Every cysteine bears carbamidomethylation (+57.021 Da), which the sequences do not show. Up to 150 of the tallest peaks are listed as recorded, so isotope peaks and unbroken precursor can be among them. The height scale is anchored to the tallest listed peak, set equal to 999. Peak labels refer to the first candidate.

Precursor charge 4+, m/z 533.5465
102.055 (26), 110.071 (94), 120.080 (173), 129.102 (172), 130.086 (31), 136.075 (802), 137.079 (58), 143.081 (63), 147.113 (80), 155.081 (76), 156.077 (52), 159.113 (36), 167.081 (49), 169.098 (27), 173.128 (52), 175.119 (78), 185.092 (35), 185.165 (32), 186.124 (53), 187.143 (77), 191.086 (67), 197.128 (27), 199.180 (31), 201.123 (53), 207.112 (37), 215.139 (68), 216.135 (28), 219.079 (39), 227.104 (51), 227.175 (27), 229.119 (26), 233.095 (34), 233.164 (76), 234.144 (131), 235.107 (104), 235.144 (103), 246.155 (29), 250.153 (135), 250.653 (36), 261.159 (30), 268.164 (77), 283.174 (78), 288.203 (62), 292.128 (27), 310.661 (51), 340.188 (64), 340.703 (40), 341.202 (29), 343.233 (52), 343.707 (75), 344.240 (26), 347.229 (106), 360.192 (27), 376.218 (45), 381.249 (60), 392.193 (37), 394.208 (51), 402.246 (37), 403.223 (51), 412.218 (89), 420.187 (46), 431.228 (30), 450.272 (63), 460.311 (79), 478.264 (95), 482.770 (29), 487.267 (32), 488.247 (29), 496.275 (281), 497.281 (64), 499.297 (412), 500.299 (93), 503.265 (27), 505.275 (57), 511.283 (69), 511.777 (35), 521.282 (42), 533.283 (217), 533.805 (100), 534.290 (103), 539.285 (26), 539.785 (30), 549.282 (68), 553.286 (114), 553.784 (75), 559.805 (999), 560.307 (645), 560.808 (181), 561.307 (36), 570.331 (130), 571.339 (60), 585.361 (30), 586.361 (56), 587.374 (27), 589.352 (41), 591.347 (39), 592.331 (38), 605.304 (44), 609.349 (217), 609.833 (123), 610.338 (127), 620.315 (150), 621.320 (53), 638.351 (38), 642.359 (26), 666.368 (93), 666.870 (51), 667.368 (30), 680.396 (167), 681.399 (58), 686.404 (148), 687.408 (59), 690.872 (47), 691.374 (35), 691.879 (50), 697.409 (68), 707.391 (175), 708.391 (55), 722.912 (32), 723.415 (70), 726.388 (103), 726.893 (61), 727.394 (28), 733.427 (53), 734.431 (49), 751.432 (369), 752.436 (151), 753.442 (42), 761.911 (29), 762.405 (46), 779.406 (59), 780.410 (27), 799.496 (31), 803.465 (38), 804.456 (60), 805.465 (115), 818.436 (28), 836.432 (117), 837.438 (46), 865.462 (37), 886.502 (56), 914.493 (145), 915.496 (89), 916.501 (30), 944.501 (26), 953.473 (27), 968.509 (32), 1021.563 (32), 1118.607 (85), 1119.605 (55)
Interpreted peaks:
559.805: y11++
136.075: immonium Y
560.307: y11++ M+1
499.297: y5+
751.432: b8+
496.275: b5+
560.808: y11++ M+2
707.391: y7+
680.396: b7+
752.436: b8+ M+1
620.315: int(PGKEHA)
914.493: b9+
250.153: y5++
570.331: y6+
836.432: y8+
235.107: int(AY)
726.388: y14++
478.264: b5-H2O+
110.071: immonium H
500.299: y5+ M+1
915.496: b9+ M+1
412.218: int(PGKE)
1118.607: y11+
175.119: y1+
283.174: int(PGK)
268.164: b3+
155.081: b2+
511.283: y10++
497.281: b5+ M+1
143.081: int(AA)
726.893: y14++ M+1
571.339: y6+ M+1
381.249: b4+
681.399: b7+ M+1
137.079: immonium Y M+1
886.502: a9+
1119.605: y11+ M+1
708.391: y7+ M+1
201.123: int(LD-CO)
186.124: int(GK)
621.320: int(PGKEHA) M+1
733.427: b8-H2O+
691.879: y13++ M+2
734.431: b8-H2O+ M+1
690.872: y13++
837.438: y8+ M+1
753.442: b8+ M+2
521.282: b15+++
591.347: b6-H2O+
865.462: b17++
402.246: y4+
207.112: int(AY-CO)
250.653: y5++ M+1
561.307: y11++ M+3
691.374: y13++ M+1
1021.563: y10+
199.180: int(IL-CO)
916.501: b9+ M+2
431.228: int(AYVP)
482.770: y9++
246.155: y2+
761.911: y15++
727.394: y14++ M+2
227.175: int(IL)
360.192: int(YVP)
197.128: int(VP)
169.098: int(AP)
102.055: immonium E
229.119: int(LD)
Proposed sequence: PGILDIAAYVPGKEHAPGVAR (confident)
Calculated monoisotopic mass: 2130.1586 Da | Cleavages seen: 18 of 20 | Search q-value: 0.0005

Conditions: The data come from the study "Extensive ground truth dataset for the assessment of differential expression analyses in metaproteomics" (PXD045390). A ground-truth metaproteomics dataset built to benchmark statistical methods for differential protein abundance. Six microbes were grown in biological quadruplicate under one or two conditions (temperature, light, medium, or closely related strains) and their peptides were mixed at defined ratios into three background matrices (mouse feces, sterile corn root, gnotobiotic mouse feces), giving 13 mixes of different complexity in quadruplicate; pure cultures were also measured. The digesting enzyme was trypsin. Acquisition details: instrument Orbitrap Exploris 480, fragmentation HCD.